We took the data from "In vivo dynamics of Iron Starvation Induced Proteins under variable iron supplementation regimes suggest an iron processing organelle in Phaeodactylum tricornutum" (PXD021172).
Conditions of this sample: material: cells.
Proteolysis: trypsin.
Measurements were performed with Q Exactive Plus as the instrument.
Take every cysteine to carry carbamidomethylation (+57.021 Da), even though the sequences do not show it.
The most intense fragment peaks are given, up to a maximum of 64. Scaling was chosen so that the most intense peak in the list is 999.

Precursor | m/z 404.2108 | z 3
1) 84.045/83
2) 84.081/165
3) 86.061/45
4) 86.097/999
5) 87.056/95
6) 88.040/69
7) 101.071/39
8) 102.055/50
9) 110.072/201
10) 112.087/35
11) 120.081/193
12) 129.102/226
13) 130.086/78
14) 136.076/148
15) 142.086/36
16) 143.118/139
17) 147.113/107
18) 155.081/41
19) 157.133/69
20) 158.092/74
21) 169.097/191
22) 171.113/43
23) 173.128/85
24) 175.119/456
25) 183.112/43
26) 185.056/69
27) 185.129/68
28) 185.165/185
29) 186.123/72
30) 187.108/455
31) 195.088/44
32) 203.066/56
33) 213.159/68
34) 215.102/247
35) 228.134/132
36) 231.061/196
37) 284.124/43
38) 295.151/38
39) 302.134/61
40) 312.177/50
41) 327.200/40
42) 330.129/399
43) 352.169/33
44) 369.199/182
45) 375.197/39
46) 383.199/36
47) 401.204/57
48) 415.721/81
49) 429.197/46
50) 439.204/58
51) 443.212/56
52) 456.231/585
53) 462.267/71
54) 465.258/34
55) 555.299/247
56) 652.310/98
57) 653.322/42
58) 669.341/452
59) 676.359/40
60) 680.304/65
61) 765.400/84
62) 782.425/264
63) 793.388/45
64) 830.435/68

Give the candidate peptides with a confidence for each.
VDDVLNVSGHR
How sure: 99%
Competing matches: none found

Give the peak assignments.
imm. L/I at 86.097, imm. N at 87.056, imm. D at 88.040, imm. H at 110.072, imm. R-NH3 at 112.087, y1-NH3 at 158.092, y1 at 175.119, VL-CO internal at 185.165, a2 at 187.108, GH internal at 195.088, DD-CO internal at 203.066, VL internal at 213.159, b2 at 215.102, LN internal at 228.134, DD internal at 231.061, y2-NH3 at 295.151, a3 at 302.134, y2 at 312.177, VLN internal at 327.200, b3 at 330.129, y3-NH3 at 352.169, y3 at 369.199, y7-NH3(2+) at 383.199, a4 at 401.204, b4 at 429.197, y4-NH3 at 439.204, DDVL internal at 443.212, y4 at 456.231, y5 at 555.299, y6-NH3 at 652.310, y6 at 669.341, y7-NH3 at 765.400, y7 at 782.425

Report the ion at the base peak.
It is imm. L/I at m/z 86.097: the immonium ion of leucine or isoleucine.